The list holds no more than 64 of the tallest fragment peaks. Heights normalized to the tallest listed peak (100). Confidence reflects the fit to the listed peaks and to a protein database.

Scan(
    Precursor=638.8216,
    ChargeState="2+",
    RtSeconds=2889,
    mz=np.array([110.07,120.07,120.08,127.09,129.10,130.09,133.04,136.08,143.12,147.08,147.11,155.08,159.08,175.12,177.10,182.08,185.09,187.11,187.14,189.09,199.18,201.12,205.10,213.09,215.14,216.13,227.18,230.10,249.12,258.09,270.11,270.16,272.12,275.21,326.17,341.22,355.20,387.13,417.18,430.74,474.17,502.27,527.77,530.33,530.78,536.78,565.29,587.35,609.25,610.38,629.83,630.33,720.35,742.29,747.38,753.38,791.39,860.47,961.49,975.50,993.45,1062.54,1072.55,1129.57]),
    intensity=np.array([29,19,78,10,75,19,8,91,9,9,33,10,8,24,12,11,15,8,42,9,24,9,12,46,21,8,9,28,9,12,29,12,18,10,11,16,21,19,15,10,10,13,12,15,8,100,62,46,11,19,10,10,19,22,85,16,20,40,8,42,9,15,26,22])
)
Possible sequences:
#1 FGPDIC(cam)GPGTKK: 0.99
Explained intensity: 57%
Bond coverage: 9 of 11
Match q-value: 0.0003
Protein match: Calreticulin (CALR, P52193)
Residues: 132-143
Precursor neutral mass: 1275.629 Da
Peptide ends: one end was not made by the enzyme
Residues whose order the peaks leave open: P8-T10
Peak labels: 147.11 y1, 275.21 y2, 530.33 y5, 587.35 y6, 747.38 y7, 860.47 y8, 430.74 y8++, 975.50 y9, 1072.55 y10, 536.78 y10++, 1129.57 y11, 565.29 y11++, 205.10 b2, 417.18 b4, 129.10 y1-H2O, 130.09 y1-NH3, 527.77 y10-H2O++, 177.10 a2, 127.09 internal GP-CO, 155.08 internal GP, 159.08 internal GT, 185.09 internal PD-CO, 213.09 internal PD, 270.11 internal GPD, 326.17 internal PDI, 120.08 imm. F, 133.04 imm. C(cam)

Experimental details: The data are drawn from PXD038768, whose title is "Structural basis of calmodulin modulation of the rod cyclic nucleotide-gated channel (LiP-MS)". Organism: Bos taurus. The protein sample was treated with trypsin for digestion. Spectra were acquired by HCD fragmentation; the instrument was Orbitrap Exploris 480.